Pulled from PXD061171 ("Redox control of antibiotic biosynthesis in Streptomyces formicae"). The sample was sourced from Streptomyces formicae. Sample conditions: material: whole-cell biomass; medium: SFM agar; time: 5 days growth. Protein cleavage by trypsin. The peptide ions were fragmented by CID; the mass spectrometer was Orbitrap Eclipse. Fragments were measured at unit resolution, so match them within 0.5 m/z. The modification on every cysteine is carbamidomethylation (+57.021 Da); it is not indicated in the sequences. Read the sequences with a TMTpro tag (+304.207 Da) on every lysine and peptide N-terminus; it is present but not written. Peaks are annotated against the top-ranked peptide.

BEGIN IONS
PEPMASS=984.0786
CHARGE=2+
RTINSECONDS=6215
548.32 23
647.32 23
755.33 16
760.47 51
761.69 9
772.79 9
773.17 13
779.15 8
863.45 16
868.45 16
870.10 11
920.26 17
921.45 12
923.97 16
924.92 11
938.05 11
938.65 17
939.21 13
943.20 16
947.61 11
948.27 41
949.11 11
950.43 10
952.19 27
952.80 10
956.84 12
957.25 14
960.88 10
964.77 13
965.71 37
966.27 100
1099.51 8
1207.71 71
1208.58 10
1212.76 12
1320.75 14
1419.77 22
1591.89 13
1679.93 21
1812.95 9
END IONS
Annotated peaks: 755.33 = y7 | 868.45 = y8 +L | 1207.71 = y11 +PEI | 1320.75 = y12 +I | 1419.77 = y13 +V | 1591.89 = y15 +GD | 548.32 = b3 +AGD | 647.32 = b4 +V | 760.47 = b5 +I | 1099.51 = b8 +PEI | 1212.76 = b9 +L | 1679.93 = b14 | 1208.58 = y11 isotope
Best candidate: AGDVIPEILGPVVDLR
Reliability: 0.90
Formula: C83[13C]7H152N20[15N]2O26; Calculated monoisotopic mass: 1966.1424 Da; Mass error: +0.1 ppm; Share of listed intensity explained: 38%; Cleavages seen: 7 of 15; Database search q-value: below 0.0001; Protein's organism: Streptomyces formicae; Order taken from the database: G2-D3, P6-I8, G10-D14, L15-R16